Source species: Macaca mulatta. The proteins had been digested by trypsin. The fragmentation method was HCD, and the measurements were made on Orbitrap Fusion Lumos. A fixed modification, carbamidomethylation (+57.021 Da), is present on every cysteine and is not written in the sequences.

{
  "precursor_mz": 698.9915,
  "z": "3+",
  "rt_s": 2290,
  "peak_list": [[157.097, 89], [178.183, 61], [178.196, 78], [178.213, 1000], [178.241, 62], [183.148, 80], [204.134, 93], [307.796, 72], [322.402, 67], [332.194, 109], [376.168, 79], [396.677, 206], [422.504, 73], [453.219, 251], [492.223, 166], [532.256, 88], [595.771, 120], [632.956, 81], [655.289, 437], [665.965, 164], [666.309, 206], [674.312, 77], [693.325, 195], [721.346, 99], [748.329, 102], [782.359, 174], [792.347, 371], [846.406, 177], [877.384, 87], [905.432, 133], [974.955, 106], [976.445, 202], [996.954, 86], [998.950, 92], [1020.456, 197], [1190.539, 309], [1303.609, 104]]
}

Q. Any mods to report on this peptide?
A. None.

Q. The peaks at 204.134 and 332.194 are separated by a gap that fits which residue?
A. The difference is 128.060, which corresponds to glutamine (Q), residue mass 128.059.

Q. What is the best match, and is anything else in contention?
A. VGSCKSEVEVDIHYCQGK
Assignment confidence: high

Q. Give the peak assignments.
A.
204.13: y2
332.19: y3
492.22: y4
655.29: y5
792.35: y6
396.68: y6^2
905.43: y7
453.22: y7^2
1020.46: y8
782.36: y13^2
846.41: y14^2
665.97: y17^3
157.10: b2
532.26: b5
748.33: b7
976.45: b9
1190.54: b11
595.77: b11^2
1303.61: b12
376.17: int SCK